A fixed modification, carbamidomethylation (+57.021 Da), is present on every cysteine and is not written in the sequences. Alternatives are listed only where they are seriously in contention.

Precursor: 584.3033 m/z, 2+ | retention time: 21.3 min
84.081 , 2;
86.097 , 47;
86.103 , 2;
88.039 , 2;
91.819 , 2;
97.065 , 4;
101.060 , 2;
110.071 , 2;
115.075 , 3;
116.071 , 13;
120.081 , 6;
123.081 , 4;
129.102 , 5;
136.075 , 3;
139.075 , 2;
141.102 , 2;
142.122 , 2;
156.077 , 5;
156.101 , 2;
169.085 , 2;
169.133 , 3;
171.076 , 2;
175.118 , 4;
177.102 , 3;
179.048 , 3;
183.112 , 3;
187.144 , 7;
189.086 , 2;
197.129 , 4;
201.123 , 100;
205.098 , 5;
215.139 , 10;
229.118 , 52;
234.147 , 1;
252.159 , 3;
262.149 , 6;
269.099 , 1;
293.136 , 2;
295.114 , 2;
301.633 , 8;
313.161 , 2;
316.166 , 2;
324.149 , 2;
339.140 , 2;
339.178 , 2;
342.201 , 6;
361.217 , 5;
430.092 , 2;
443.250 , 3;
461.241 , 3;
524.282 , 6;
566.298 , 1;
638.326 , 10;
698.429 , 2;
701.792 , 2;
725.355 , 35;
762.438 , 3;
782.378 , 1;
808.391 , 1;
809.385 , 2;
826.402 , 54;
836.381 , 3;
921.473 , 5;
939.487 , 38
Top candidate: DILTSNYVSR
Estimated confidence: firm, 99%
Modified residues: none
Molecular formula: C50H82N14O18
Calculated monoisotopic mass: 1166.5932 Da
Share of listed intensity explained: 78%
Bonds covered: 8 of 9
Species: Mus musculus
Measured neutral mass: 1166.592 Da
Specificity: one end was not made by the enzyme
Order not shown by the fragments: D1-I2
Ion assignments:
  201.123 a_2
  826.402 y_7
  229.118 b_2
  86.097 Imm-L/I
  939.487 y_8
  725.355 y_6
  215.139 LT internal
  638.326 y_5
  187.144 LT-28 internal
  524.282 y_4
  262.149 y_2
  342.201 b_3
  361.217 y_3
  921.473 y_8-18
  175.118 y_1
  197.129 LT-18 internal
  461.241 y_8-18^2+
  443.250 b_4
  136.075 Imm-Y
  809.385 y_7-17
  171.076 TS-18 internal
  88.039 a_1
  189.086 TS internal
  808.391 y_7-18

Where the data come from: organism=Mus musculus. Conditions of this sample: strain: C57BL/6N; material: colonic mucus, MUC2 gel band; genotype: wild type. For digestion, trypsin was used. The instrument in this experiment was Q Exactive HF; ions were fragmented by HCD.